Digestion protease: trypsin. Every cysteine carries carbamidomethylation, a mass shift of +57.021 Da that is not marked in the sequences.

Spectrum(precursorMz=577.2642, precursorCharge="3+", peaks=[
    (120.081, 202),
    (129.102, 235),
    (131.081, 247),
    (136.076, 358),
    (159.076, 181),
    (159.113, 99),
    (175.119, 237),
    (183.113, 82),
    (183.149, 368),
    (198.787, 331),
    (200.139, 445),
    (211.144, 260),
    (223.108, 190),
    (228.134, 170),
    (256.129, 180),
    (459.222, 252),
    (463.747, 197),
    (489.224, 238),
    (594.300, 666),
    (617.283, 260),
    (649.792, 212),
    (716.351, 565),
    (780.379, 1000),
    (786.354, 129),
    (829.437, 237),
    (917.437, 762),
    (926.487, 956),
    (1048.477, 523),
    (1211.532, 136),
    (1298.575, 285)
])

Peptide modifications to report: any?
No, nothing to report.

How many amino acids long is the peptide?
A total of 14 residues.

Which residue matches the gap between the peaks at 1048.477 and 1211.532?
Spacing 163.055 -> tyrosine (Y), residue mass 163.063.

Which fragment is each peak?
a2 = 131.081; Y immonium = 136.076; b2 = 159.076; y1 = 175.119; y6++ = 459.222; y4 = 594.300; y9++ = 649.792; y5 = 780.379; y12++ = 786.354; y6 = 917.437; y7 = 1048.477; y8 = 1211.532; y9 = 1298.575

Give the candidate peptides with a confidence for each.
ASSSVSYMHWYQQR - very strong

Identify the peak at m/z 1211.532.
It is y8 at m/z 1211.532: the last 8 residues (YMHWYQQR), charge 1+.

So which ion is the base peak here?
m/z 780.379 is identified as y5, representing the last 5 residues (WYQQR), charge 1+.